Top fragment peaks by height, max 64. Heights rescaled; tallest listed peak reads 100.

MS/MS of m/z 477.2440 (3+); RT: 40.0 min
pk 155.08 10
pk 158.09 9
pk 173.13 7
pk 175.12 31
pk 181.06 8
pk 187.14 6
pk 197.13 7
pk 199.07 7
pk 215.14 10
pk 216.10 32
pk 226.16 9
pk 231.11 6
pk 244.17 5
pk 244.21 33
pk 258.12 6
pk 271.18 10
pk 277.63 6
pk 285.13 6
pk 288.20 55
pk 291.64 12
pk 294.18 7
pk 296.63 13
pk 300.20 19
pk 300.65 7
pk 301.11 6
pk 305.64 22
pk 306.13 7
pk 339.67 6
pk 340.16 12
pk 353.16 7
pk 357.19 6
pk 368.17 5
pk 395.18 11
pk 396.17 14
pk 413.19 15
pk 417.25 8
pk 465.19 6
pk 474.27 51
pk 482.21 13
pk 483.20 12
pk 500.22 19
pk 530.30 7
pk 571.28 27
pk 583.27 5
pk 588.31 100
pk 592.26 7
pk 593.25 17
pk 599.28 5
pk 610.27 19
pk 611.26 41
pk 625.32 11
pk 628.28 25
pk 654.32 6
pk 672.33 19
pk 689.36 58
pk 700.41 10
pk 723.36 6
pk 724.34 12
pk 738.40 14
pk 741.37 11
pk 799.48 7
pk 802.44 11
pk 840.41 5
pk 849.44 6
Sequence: QFHSQLTNGELR
Assignment confidence: 0.99
PTMs: none
Mass error: -0.6 ppm
Matched intensity: 71%
Bond coverage: 9 of 11
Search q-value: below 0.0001
Source protein: 19S cap proteasome S2 subunit (EHI_198010, C4MB71)
Organism: Entamoeba histolytica
Measured neutral mass: 1428.710 Da
Peak labels:
| m/z | ion |
|---|---|
| 175.12 | y1 |
| 288.20 | y2 |
| 417.25 | y3 |
| 474.27 | y4 |
| 588.31 | y5 |
| 689.36 | y6 |
| 802.44 | y7 |
| 413.19 | b3 |
| 500.22 | b4 |
| 628.28 | b5 |
| 741.37 | b6 |
| 158.09 | y1-NH3 |
| 271.18 | y2-NH3 |
| 571.28 | y5-NH3 |
| 672.33 | y6-NH3 |
| 258.12 | b2-H2O |
| 395.18 | b3-H2O |
| 396.17 | b3-NH3 |
| 482.21 | b4-H2O |
| 483.20 | b4-NH3 |
| 610.27 | b5-H2O |
| 611.26 | b5-NH3 |
| 305.64 | b5-H2O²⁺ |
| 306.13 | b5-NH3²⁺ |
| 723.36 | b6-H2O |
| 724.34 | b6-NH3 |
| 187.14 | LT-CO internal |
| 197.13 | LT-H2O internal |
| 215.14 | LT internal |
| 216.10 | SQ internal |
| 285.13 | FH internal |
| 301.11 | NGE internal |
| 353.16 | HSQ internal |

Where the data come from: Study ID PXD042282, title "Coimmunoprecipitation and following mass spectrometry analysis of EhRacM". The origin of the sample is Entamoeba histolytica HM-1:IMSS. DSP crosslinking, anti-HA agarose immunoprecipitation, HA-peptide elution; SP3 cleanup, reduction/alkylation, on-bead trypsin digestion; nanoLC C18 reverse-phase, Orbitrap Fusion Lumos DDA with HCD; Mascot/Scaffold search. The sample: strain: HM-1:IMSS; material: trophozoites; genotype: HA-EhRacM overexpression; treatment: DSP crosslinking; medium: BIS medium; extract: anti-HA co-immunoprecipitation eluate. Digestion of the proteins employed trypsin. Instrument = Orbitrap Fusion Lumos.